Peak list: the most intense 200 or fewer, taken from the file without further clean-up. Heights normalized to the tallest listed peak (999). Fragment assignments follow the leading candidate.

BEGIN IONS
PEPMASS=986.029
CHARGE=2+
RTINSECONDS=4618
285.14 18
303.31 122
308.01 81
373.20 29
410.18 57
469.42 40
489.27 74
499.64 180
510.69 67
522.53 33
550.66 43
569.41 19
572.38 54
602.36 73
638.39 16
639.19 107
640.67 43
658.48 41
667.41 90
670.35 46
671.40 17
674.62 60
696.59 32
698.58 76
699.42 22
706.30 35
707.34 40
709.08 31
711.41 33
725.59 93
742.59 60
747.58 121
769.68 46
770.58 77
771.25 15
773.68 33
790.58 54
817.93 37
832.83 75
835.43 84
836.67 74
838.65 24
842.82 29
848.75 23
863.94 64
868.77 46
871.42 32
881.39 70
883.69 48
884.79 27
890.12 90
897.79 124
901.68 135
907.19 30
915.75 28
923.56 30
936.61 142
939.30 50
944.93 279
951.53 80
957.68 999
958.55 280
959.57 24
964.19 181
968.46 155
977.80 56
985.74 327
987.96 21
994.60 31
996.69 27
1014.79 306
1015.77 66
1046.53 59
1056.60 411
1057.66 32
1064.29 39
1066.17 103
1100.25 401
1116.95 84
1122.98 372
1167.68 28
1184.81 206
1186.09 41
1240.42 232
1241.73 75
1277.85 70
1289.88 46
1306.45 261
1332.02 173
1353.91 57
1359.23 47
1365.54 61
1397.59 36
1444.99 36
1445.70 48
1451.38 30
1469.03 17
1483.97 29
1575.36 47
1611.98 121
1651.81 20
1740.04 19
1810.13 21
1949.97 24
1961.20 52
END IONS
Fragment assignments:
303.31  y2
489.27  y4
499.64  a5
640.67  b6
747.58  y6
769.68  b7-H2O
770.58  b7-NH3
897.79  b8-H2O
915.75  b8
957.68  y8
958.55  y8 isotope
996.69  b9-H2O
1014.79  b9
1015.77  b9 isotope
1056.60  y9
1057.66  y9 isotope
1167.68  y10-NH3
1184.81  y10
1332.02  y11
1353.91  b12
1444.99  y12
1611.98  b14
Candidate: ATIIQLFQVPLEEEGQR
Certainty: 0.99
PTMs: none
Chemical formula: C88H143N23O28
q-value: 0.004
Protein: Protein ECT2 (ECT2, Q9H8V3)
Location: 472-488
Protein's organism: Homo sapiens
Specificity: one end was not made by the enzyme
Order not shown by the fragments: A1-Q5, P10-L11, Q16-R17

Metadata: The origin of the sample is Homo sapiens. Proteins were subjected to digestion with trypsin. Recorded with CID fragmentation (instrument: LTQ Orbitrap Velos). Fragment m/z values are accurate only to about 0.5.